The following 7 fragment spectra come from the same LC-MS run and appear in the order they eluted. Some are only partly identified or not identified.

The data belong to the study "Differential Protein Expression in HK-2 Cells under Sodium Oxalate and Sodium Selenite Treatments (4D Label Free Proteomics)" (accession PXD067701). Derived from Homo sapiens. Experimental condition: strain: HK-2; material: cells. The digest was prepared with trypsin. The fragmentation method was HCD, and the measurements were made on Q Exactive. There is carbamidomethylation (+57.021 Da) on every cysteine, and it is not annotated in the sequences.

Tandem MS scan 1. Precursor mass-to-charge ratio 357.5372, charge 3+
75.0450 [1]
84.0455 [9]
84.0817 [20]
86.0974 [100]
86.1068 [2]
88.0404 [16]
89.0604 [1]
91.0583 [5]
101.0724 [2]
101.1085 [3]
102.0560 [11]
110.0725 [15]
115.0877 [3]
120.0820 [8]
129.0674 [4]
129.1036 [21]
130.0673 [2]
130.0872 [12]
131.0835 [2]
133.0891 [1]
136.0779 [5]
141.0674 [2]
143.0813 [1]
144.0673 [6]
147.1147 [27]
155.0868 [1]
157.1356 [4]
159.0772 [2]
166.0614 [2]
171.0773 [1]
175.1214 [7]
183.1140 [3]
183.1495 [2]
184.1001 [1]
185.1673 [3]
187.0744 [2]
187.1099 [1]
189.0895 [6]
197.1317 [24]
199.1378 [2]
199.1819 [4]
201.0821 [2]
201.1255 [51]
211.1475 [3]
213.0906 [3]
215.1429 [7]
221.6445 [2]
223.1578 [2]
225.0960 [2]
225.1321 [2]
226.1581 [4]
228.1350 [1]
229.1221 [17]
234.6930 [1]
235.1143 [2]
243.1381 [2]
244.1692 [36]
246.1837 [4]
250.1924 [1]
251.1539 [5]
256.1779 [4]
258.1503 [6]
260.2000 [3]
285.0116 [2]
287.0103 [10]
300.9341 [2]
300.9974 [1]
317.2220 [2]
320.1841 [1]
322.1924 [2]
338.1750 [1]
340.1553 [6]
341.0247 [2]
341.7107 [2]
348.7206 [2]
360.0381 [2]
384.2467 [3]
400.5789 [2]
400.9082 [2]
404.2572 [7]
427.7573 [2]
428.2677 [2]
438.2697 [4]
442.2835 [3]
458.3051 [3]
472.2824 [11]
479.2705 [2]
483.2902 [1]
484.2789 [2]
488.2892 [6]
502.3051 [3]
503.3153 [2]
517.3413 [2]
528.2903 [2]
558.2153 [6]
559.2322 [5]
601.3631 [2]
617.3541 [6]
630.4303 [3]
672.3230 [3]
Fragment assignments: y1 = 147.1147, y2 = 246.1837, y3 = 317.2220, y4 = 404.2572, y5 = 517.3413, y6 = 630.4303, y7²⁺ = 384.2467, y1-H2O = 129.1036, y1-NH3 = 130.0872, a1 = 88.0404, a2 = 189.0895, int SAV = 258.1503, imm K-NH3 = 84.0817, imm L/I = 86.0974, imm K = 101.1085, imm H = 110.0725
Putative peptide: DTSHLLSAVK (98%)
Matched intensity: 39%; Precursor neutral mass: 1069.590 Da

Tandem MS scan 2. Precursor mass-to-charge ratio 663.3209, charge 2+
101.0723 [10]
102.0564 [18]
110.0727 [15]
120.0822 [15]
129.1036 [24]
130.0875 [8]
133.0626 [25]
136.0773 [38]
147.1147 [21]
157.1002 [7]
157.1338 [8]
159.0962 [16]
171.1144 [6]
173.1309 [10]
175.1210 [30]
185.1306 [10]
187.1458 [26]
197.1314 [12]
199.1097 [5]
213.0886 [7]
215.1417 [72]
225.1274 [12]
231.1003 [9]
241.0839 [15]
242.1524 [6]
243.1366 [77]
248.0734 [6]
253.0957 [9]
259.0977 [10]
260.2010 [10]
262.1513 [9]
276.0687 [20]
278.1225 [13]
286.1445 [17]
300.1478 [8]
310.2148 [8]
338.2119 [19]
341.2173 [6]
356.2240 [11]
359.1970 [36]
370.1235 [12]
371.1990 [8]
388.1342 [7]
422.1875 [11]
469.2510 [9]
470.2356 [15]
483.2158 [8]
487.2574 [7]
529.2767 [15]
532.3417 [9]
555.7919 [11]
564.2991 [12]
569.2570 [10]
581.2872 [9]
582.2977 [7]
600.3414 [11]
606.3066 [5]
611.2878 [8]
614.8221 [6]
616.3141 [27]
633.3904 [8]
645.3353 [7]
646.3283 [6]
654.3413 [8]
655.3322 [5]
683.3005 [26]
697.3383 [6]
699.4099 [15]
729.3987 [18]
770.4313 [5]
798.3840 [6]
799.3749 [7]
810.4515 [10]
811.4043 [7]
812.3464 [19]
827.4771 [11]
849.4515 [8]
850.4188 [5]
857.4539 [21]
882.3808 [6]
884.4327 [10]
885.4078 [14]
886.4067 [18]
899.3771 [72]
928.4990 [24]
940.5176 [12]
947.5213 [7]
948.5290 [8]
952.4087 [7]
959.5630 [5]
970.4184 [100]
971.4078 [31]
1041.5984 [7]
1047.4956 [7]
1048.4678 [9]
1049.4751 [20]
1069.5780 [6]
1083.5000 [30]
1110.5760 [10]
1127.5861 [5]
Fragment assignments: y1 = 175.1210, y2 = 262.1513, y3 = 422.1875, y4 = 569.2570, y5 = 683.3005, y6 = 812.3464, y7 = 899.3771, y8 = 970.4184, y9 = 1083.5000, b2 = 243.1366, b3 = 356.2240, y8-H2O = 952.4087, b2-H2O = 225.1274, b3-H2O = 338.2119, a1 = 102.0564, a2 = 215.1417, imm F = 120.0822
Putative peptide: ELIASENFCSR (99%)
Matched intensity: 36%; Precursor neutral mass: 1324.627 Da

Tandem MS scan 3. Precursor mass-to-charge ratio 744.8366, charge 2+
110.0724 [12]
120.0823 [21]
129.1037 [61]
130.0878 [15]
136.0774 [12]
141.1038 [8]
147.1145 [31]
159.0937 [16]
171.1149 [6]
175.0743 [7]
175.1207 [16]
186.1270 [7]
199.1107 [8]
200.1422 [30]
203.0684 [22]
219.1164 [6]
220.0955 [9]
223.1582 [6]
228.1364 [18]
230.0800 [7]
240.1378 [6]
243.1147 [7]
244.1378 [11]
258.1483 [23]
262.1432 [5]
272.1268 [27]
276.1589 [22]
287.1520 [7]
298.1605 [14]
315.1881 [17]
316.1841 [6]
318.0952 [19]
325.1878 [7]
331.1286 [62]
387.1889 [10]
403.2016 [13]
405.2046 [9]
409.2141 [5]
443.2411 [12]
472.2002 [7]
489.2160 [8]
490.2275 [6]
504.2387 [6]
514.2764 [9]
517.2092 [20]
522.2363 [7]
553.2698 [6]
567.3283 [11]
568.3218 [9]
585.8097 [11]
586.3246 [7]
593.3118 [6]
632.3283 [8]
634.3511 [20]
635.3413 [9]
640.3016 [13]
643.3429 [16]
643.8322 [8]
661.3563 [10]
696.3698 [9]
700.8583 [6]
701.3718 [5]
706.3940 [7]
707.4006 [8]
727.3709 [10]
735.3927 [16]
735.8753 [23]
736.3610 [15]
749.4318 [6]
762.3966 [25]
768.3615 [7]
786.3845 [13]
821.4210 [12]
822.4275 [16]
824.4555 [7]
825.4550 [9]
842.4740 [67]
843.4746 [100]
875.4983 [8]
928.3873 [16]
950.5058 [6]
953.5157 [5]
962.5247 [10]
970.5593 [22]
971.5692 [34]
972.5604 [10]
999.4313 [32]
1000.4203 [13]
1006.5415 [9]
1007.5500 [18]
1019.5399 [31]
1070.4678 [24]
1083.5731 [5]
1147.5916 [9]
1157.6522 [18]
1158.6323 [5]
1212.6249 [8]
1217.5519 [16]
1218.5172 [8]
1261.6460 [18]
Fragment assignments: y1 = 147.1145, y2 = 262.1432, y3 = 409.2141, y5 = 553.2698, y6 = 640.3016, y7 = 768.3615, y8 = 928.3873, y9 = 999.4313, y10 = 1070.4678, y11 = 1217.5519, b3 = 272.1268, y1-H2O = 129.1037, y1-NH3 = 130.0878, imm F = 120.0823
Putative peptide: DGVFAACQSGSFDK (90%)
Matched intensity: 19%; Precursor neutral mass: 1487.659 Da

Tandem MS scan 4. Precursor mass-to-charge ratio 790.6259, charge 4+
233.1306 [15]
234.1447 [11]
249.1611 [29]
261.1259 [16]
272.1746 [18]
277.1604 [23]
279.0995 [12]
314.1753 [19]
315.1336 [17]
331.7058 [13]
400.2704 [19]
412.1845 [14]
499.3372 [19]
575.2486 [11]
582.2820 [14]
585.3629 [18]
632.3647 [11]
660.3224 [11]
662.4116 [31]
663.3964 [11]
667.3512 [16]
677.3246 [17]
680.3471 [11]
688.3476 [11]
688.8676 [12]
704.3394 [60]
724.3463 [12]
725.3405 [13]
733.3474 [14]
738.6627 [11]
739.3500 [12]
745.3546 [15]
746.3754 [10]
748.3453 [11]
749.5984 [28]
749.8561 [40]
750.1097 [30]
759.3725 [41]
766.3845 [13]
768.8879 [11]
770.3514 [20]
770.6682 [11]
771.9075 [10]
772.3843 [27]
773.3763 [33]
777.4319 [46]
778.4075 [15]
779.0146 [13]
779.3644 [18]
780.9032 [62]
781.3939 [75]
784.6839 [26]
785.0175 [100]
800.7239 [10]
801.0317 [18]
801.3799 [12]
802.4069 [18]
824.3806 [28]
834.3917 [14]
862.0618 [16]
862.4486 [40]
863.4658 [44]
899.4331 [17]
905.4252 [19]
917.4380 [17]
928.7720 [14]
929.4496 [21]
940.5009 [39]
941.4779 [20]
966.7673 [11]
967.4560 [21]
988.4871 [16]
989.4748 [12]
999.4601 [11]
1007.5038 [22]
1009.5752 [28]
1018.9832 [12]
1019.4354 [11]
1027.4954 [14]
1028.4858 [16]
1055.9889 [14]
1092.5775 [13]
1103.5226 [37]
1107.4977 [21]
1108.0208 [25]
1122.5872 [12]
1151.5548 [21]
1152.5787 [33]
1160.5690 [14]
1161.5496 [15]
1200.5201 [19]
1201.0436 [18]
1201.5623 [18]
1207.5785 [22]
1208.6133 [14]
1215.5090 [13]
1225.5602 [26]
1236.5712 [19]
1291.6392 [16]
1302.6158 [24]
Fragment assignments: y2 = 272.1746, y3 = 400.2704, y4 = 499.3372, y5 = 662.4116, y5²⁺ = 331.7058, y6 = 777.4319, y7 = 940.5009, y7³⁺ = 314.1753, y9 = 1160.5690, y12²⁺ = 766.3845, y14²⁺ = 899.4331, y17²⁺ = 1108.0208, y18²⁺ = 1201.0436, y18³⁺ = 801.0317, y19²⁺ = 1236.5712, y21³⁺ = 905.4252, y24³⁺ = 999.4601, y24⁴⁺ = 749.8561, b2 = 261.1259, b5 = 575.2486, b6 = 688.3476, b7 = 759.3725, y16-H2O²⁺ = 1018.9832, a2 = 233.1306, int NAE = 315.1336, int PNAE = 412.1845, y24⁴⁺ isotope = 750.1097
Putative peptide: YPNAELAWCQEEHKN(+0.98)QGYYDYVKPR (75%); or YPNAELAWCQEEHKNQ(+0.98)GYYDYVKPR (15%)
Too few site-determining ions to place the modification firmly.
Precursor neutral mass: 3158.474 Da

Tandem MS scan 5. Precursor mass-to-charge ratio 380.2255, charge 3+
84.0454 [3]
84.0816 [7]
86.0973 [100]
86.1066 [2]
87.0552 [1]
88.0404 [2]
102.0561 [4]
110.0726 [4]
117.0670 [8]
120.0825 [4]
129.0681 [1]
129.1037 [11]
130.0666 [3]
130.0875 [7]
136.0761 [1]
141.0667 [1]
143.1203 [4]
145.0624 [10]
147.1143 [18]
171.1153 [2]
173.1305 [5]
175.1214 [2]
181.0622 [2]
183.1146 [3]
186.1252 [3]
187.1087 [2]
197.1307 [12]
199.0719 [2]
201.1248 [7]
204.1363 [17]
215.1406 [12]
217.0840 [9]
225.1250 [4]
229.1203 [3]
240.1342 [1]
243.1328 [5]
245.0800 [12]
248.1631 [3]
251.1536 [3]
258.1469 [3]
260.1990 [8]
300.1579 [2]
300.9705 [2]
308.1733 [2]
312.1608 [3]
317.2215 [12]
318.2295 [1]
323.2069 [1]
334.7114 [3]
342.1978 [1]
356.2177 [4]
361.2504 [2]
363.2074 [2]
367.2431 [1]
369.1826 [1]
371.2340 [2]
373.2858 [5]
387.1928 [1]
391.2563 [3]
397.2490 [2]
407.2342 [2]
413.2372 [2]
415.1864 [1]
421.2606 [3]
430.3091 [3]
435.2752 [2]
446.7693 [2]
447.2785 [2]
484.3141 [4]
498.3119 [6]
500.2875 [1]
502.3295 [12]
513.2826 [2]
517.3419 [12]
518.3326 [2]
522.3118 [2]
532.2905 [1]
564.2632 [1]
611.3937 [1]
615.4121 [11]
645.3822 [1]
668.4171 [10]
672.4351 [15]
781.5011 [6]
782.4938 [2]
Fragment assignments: y1 = 147.1143, y2 = 248.1631, y3 = 361.2504, y4 = 498.3119, y5 = 611.3937, y6 = 668.4171, y6²⁺ = 334.7114, y7 = 781.5011, y7²⁺ = 391.2563, b2 = 229.1203, y1-H2O = 129.1037, y1-NH3 = 130.0875, y8-H2O²⁺ = 446.7693, a2 = 201.1248, int ELG = 300.1579, int GIH = 308.1733, int DELG = 415.1864, int LGIH = 421.2606, imm E-H2O = 84.0454, imm K-NH3 = 84.0816, imm L/I = 86.0973, imm D = 88.0404, imm E = 102.0561, imm H = 110.0726
Putative peptide: LDELGIHLTK (99%)
Matched intensity: 45%; Precursor neutral mass: 1137.655 Da

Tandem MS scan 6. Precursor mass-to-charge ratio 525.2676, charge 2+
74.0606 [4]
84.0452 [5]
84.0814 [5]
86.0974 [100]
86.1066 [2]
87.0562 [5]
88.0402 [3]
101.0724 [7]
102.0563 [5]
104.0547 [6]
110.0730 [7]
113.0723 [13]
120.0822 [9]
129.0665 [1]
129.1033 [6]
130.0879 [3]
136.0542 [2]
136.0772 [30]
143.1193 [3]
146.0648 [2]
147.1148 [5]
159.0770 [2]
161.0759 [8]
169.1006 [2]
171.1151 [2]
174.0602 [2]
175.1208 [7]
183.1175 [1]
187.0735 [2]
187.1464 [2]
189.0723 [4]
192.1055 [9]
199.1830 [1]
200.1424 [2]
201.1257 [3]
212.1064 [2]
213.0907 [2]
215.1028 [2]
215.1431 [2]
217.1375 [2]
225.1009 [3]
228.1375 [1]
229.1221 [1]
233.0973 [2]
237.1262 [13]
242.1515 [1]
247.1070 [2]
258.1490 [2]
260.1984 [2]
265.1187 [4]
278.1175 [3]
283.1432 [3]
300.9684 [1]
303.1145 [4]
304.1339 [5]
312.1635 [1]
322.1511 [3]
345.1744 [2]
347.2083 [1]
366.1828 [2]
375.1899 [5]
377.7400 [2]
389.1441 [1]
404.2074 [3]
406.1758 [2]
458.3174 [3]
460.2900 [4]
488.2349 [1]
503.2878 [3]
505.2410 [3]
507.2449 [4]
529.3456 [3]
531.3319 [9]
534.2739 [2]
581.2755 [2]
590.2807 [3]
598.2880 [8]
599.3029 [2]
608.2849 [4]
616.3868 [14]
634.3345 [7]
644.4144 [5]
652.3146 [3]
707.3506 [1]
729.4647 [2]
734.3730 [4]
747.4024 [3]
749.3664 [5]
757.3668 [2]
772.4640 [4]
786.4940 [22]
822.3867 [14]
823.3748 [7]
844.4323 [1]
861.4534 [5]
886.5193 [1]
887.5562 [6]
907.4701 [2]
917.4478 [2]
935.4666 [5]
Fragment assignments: y1 = 147.1148, y2 = 260.1984, y4 = 503.2878, y5 = 634.3345, y6 = 747.4024, y7 = 861.4534, b2 = 189.0723, b3 = 303.1145, y1-H2O = 129.1033, y1-NH3 = 130.0879, y7-NH3 = 844.4323, y8-NH3²⁺ = 488.2349, a2 = 161.0759, imm E-H2O = 84.0452, imm K-NH3 = 84.0814, imm L/I = 86.0974, imm N = 87.0562, imm E = 102.0563, imm M = 104.0547
Putative peptide: GMNLMNELK (80%)
Precursor neutral mass: 1048.521 Da

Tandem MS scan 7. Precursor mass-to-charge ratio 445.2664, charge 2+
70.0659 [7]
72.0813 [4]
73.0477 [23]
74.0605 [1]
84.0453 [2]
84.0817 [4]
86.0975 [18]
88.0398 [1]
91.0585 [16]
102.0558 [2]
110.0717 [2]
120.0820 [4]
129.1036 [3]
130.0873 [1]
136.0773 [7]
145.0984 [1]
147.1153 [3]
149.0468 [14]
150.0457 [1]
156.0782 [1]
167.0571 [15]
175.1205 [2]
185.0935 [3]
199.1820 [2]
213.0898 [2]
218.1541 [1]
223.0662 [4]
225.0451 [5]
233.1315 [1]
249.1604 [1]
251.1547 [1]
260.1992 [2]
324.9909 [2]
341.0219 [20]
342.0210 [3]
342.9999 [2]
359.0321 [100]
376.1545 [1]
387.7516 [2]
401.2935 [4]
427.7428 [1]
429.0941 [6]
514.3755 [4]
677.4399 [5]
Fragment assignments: y1 = 175.1205, y3 = 401.2935, y4 = 514.3755, y5 = 677.4399, y6²⁺ = 387.7516, b2 = 213.0898, b3 = 376.1545, a1 = 88.0398, a2 = 185.0935, imm P = 70.0659, imm L/I = 86.0975, imm Y = 136.0773
Putative peptide: DPYIIIR (80%)
Precursor neutral mass: 888.518 Da